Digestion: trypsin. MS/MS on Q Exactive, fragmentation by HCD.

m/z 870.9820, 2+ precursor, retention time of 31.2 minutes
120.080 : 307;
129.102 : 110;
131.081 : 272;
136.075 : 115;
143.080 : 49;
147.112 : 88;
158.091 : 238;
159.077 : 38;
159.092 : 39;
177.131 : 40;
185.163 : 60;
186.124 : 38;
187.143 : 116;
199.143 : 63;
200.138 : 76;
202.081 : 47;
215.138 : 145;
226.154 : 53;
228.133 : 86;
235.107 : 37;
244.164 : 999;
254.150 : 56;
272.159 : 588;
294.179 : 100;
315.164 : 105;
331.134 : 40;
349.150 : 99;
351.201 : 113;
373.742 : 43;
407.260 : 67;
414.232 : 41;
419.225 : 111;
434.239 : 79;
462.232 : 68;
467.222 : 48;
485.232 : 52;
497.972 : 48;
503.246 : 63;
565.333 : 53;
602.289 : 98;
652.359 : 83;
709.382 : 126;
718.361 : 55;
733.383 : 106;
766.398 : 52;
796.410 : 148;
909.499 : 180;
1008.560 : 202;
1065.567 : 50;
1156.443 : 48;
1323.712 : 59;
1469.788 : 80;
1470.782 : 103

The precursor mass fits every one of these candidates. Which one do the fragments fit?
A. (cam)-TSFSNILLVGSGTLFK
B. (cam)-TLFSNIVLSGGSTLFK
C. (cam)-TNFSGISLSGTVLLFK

(B)
How many b and y ions match? 7 for A, 13 for B and 4 for C.

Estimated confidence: highly likely, 90%
Marked peaks: y1 (147.112); y2 (294.179); y3 (407.260); y6 (652.359); y7 (709.382); y8 (796.410); y9 (909.499); y10 (1008.560); y14 (1469.788); b1 (159.077); b2 (272.159); b3 (419.225); b6 (733.383); y1-H2O (129.102); b2-H2O (254.150); b5-H2O (602.289); a1 (131.081); a2 (244.164); int TL-CO (187.143); int NI-CO (200.138); int SN (202.081); int TL (215.138); int NI (228.133); int FS (235.107); int SNI (315.164); int FSN (349.150); int SNIV (414.232); int LFSN (462.232); imm(F) (120.080); y14 M+1 (1470.782)